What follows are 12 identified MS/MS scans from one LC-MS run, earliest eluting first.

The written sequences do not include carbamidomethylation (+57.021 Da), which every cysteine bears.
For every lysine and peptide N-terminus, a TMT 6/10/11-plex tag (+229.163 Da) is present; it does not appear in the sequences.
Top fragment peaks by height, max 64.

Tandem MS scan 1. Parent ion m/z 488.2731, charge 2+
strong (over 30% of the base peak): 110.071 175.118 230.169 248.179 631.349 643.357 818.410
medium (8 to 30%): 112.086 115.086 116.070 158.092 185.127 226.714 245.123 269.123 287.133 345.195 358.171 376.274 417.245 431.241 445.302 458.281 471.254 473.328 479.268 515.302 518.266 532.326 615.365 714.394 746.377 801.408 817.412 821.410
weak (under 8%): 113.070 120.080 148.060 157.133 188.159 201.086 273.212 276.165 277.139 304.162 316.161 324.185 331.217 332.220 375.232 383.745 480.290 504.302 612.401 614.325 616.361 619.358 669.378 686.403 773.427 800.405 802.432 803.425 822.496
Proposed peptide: DLGQASR
How sure: 0.99
Monoisotopic mass: 974.5348 Da; Explained intensity: 48%; Backbone bonds with an ion: 6 of 6; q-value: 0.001
Ions assigned: immonium R-NH3 112.086 | y1-NH3 158.092 | y1 175.118 | cleaved tag 230.169 | y2-NH3 245.123 | QAS-H2O internal 269.123 | QAS internal 287.133 | y3-NH3 316.161 | b1 345.195 | b2 458.281 | parent-H2O^2+ 479.268 | b3 515.302 | y5 518.266 | y6-NH3 614.325 | a4 615.365 | a4 13C 616.361 | y6 631.349 | b4 643.357 | a5 686.403 | b5 714.394

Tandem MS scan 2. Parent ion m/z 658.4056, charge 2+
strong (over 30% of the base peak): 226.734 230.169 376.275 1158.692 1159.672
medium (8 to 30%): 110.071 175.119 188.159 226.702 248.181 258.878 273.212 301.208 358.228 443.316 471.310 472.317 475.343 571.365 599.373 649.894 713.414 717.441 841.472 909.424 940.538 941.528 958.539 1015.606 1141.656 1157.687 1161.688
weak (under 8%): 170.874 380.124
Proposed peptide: AGLQNQVK
How sure: 0.99
Monoisotopic mass: 1314.8025 Da; Explained intensity: 52%; Backbone bonds with an ion: 7 of 7; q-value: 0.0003
Ions assigned: cleaved tag 230.169 | a1 273.212 | b1 301.208 | b2 358.228 | y1 376.275 | a3 443.316 | b3 471.310 | y2 475.343 | b4 599.373 | parent-NH3^2+ 649.894 | b5 713.414 | y4 717.441 | b6 841.472 | b7 940.538 | b7 13C 941.528 | y7 1015.606

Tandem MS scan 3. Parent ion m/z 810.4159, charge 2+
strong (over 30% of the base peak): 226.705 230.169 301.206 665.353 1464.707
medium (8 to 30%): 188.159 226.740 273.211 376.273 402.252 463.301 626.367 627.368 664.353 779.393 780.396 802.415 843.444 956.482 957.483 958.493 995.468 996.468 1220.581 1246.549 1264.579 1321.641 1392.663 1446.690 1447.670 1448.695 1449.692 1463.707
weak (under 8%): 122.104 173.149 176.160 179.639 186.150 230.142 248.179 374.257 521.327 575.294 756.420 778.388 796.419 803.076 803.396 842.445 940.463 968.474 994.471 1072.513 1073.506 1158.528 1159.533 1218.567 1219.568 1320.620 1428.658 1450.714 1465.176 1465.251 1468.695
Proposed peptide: ATFDNSEYSK
How sure: 0.99
Monoisotopic mass: 1618.8244 Da; Explained intensity: 38%; Backbone bonds with an ion: 7 of 9; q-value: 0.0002
Ions assigned: cleaved tag 230.169 | a1 273.211 | b1 301.206 | a2 374.257 | y1 376.273 | b2 402.252 | y2 463.301 | a3 521.327 | y3 626.367 | b4 664.353 | b5 778.388 | y5 842.445 | y6 956.482 | b7 994.471 | y8 1218.567 | y8 13C 1219.568 | y8 13C2 1220.581

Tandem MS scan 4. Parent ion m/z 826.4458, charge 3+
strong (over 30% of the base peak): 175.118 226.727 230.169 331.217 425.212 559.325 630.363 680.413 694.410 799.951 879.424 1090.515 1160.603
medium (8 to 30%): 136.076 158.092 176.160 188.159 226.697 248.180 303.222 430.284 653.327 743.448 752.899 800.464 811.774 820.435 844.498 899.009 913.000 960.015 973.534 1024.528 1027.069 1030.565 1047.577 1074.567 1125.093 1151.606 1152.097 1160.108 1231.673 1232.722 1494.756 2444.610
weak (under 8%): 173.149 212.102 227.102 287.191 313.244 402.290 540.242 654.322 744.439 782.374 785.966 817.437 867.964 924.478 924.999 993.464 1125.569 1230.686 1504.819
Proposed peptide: TVEALTEGKPNPEIDSYR
How sure: 0.99
Monoisotopic mass: 2476.3215 Da; Explained intensity: 73%; Backbone bonds with an ion: 16 of 17; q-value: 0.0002
Ions assigned: immonium Y 136.076 | y1-NH3 158.092 | y1 175.118 | PN internal 212.102 | PE internal 227.102 | cleaved tag 230.169 | a1 303.222 | b1 331.217 | a2 402.290 | y3 425.212 | b2 430.284 | y4 540.242 | b3 559.325 | b4 630.363 | y5 653.327 | y5 13C 654.322 | b9^2+ 694.410 | b5 743.448 | b5 13C 744.439 | y11^2+ 752.899 | y6 782.374 | b11^2+ 799.951 | b11^2+ 13C 800.464 | y12^2+ 817.437 | parent-H2O^3+ 820.435 | b6 844.498 | y13^2+ 867.964 | y7 879.424 | b13^2+ 913.000 | y14^2+ 924.478 | y15^2+ 960.015 | b7 973.534 | y8 993.464 | y16^2+ 1024.528 | b15^2+ 1027.069 | b8 1030.565 | y9 1090.515 | b17^2+ 1152.097 | y11 1504.819

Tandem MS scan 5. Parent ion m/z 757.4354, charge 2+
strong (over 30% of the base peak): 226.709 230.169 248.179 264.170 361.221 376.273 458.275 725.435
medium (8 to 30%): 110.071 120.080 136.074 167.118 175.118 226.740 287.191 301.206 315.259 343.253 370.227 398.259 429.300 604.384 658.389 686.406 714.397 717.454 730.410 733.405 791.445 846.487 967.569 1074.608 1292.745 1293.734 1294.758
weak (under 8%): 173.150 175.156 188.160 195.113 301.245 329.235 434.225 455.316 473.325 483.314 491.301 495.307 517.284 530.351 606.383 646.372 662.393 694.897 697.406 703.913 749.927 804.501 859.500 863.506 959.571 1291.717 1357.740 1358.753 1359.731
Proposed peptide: GM[Oxidation]IYSLLDK
How sure: 0.90
Monoisotopic mass: 1512.8627 Da; Explained intensity: 38%; Backbone bonds with an ion: 7 of 8; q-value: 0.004
Ions assigned: immonium Y 136.074 | cleaved tag 230.169 | b1 287.191 | b2-CH4SO 370.227 | y1 376.273 | b2 434.225 | b3-CH4SO 483.314 | y2 491.301 | y3 604.384 | b4-CH4SO 646.372 | parent-CH4SO^2+ 725.435 | b5-CH4SO 733.405 | y5 804.501 | b6-CH4SO 846.487 | b7-CH4SO 959.571 | y6 967.569 | b8-CH4SO 1074.608

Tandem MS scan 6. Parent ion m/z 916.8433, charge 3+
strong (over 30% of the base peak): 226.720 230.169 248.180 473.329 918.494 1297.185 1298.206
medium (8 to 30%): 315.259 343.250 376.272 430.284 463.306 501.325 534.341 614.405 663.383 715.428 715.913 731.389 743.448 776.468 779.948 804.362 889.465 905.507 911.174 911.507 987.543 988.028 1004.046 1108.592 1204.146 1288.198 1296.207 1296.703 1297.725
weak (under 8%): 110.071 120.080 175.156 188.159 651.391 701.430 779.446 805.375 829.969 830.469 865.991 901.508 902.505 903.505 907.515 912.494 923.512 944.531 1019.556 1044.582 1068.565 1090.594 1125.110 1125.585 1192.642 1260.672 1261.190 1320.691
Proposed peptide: LSALEAEKEQTANELEASK
How sure: 0.99
Monoisotopic mass: 2747.5161 Da; Explained intensity: 45%; Backbone bonds with an ion: 16 of 18; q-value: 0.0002
Ions assigned: cleaved tag 230.169 | a1 315.259 | b1 343.250 | y1 376.272 | b2 430.284 | y2 463.306 | a3 473.329 | b3 501.325 | y3 534.341 | b4 614.405 | y4 663.383 | b9^2+ 715.428 | b5 743.448 | y5 776.468 | b10^2+ 779.446 | b10^2+ 13C 779.948 | b11^2+ 829.969 | b11^2+ 13C 830.469 | y12^2+ 903.505 | y6 905.507 | parent-NH3^3+ 911.174 | parent-NH3^3+ 13C 911.507 | y7 1019.556 | y8 1090.594

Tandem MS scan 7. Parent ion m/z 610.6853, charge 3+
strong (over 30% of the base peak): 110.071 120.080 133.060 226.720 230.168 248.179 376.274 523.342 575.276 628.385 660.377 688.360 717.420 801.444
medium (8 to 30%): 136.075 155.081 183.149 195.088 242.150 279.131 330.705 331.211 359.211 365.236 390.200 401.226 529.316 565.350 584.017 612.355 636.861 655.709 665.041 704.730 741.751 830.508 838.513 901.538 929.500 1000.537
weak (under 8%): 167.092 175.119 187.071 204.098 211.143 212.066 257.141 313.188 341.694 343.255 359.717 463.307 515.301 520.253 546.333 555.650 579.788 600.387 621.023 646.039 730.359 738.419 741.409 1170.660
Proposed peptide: CAGGIIQAIGHFK
How sure: 0.99
Monoisotopic mass: 1829.0388 Da; Explained intensity: 60%; Backbone bonds with an ion: 10 of 12; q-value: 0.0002
Ions assigned: immonium H 110.071 | immonium F 120.080 | GH-CO internal 167.092 | GH internal 195.088 | cleaved tag 230.168 | IQ internal 242.150 | IQA internal 313.188 | y3^2+ 330.705 | y3^2+ 13C 331.211 | y4^2+ 359.211 | y4^2+ 13C 359.717 | y1 376.274 | b1 390.200 | y7^2+ 515.301 | y2 523.342 | b4 575.276 | y9^2+ 628.385 | b5 688.360 | y4 717.420 | b6 801.444 | y5 830.508 | y6 901.538 | b7 929.500 | b8 1000.537

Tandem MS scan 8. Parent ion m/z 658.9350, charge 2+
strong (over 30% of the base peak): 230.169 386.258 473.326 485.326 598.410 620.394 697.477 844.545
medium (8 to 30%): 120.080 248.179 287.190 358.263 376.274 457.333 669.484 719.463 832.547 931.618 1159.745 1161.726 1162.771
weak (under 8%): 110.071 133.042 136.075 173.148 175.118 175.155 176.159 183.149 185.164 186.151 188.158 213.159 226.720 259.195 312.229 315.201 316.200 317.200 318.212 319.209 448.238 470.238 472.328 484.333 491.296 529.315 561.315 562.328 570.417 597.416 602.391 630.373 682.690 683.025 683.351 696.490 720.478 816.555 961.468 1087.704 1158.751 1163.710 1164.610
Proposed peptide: GVVLVFPK
How sure: 0.99
Monoisotopic mass: 1315.8633 Da; Explained intensity: 81%; Backbone bonds with an ion: 7 of 7; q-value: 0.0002
Ions assigned: immonium F 120.080 | VL-CO internal 185.164 | VL internal 213.159 | cleaved tag 230.169 | a1 259.195 | b1 287.190 | VVL internal 312.229 | a2 358.263 | y1 376.274 | b2 386.258 | a3 457.333 | y2 473.326 | b3 485.326 | a4 570.417 | b4 598.410 | y3-H2O 602.391 | y3 620.394 | a5 669.484 | b5 697.477 | y4 719.463 | y4 13C 720.478 | a6 816.555 | y5 832.547 | b6 844.545 | y6 931.618

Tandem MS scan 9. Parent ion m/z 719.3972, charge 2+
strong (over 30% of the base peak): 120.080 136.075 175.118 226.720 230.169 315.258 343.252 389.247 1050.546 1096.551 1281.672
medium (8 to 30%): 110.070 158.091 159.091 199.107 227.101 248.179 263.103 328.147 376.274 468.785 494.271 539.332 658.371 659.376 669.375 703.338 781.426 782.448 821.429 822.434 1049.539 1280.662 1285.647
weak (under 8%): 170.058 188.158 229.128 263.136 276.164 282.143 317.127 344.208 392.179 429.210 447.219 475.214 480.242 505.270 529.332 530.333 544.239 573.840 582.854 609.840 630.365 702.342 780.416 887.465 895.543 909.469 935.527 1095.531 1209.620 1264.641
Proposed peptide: IWEYLDLTR
How sure: 0.99
Monoisotopic mass: 1436.7867 Da; Explained intensity: 41%; Backbone bonds with an ion: 7 of 8; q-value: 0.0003
Ions assigned: immonium Y 136.075 | y1-NH3 158.091 | immonium W 159.091 | y1 175.118 | cleaved tag 230.169 | y2 276.164 | a1 315.258 | b1 343.252 | y3 389.247 | YLD internal 392.179 | b2 529.332 | a3 630.365 | b3 658.371 | y6 780.416 | b4 821.429 | y7 909.469 | b6 1049.539 | y8 1095.531

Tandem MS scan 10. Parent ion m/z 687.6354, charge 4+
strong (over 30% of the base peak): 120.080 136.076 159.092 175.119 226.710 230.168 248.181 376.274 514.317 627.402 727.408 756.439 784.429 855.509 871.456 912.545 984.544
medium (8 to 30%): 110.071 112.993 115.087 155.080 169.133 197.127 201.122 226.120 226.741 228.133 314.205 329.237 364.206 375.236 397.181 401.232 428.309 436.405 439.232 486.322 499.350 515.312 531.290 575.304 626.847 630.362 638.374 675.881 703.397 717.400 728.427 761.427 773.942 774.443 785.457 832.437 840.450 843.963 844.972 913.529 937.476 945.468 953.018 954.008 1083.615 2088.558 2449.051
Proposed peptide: GNILEVGPQNVSQVVLSGPVLNER
How sure: 0.99
Monoisotopic mass: 2746.5180 Da; Explained intensity: 47%; Backbone bonds with an ion: 14 of 23; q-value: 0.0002
Ions assigned: y1 175.119 | cleaved tag 230.168 | y6^2+ 364.206 | GPQN internal 397.181 | b2 401.232 | PQNV internal 439.232 | a3 486.322 | b3 514.317 | b3 13C 515.312 | y4 531.290 | b4 627.402 | y5 630.362 | y6 727.408 | b5 756.439 | y7 784.429 | b6 855.509 | y8 871.456 | b7 912.545 | y9 984.544 | y10 1083.615

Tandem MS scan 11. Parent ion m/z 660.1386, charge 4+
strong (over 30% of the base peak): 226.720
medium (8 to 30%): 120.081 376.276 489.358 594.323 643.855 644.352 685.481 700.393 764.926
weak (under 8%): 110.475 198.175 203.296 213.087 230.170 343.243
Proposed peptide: RGGSPGDLFAVIEVIPDPVLK
How sure: 0.90
Monoisotopic mass: 2636.5307 Da; Explained intensity: 57%; Backbone bonds with an ion: 7 of 20; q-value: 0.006
Ions assigned: immonium F 120.081 | PD internal 213.087 | cleaved tag 230.170 | y4^2+ 343.243 | y1 376.276 | y2 489.358 | b10^2+ 594.323 | b11^2+ 643.855 | b11^2+ 13C 644.352 | y4 685.481 | b12^2+ 700.393 | b13^2+ 764.926

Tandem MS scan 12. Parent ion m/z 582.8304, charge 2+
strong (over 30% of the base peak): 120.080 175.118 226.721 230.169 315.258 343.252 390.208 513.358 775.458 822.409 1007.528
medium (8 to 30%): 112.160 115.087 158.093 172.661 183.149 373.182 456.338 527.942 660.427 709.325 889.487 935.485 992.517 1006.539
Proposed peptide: IIGFDNTR
How sure: 0.99
Monoisotopic mass: 1163.6502 Da; Explained intensity: 73%; Backbone bonds with an ion: 7 of 7; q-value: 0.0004
Ions assigned: immonium F 120.080 | y1-NH3 158.093 | y1 175.118 | cleaved tag 230.169 | a1 315.258 | b1 343.252 | y3-NH3 373.182 | y3 390.208 | b2 456.338 | b3 513.358 | b4 660.427 | y6 709.325 | b5 775.458 | y7 822.409 | b6 889.487

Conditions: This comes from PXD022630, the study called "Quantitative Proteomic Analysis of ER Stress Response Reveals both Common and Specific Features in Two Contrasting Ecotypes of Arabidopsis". Organism of origin: Arabidopsis thaliana. Whole 9-day-old seedlings treated 12 h with 5 µg/mL tunicamycin or untreated; urea lysis, TCA precipitation, trypsin digestion, TMT labelling, high-pH reverse-phase fractionation, nanoLC-MS/MS on Q Exactive Plus. Recorded for this sample: material: whole seedlings. The protease here was trypsin. Peptides were fragmented with HCD.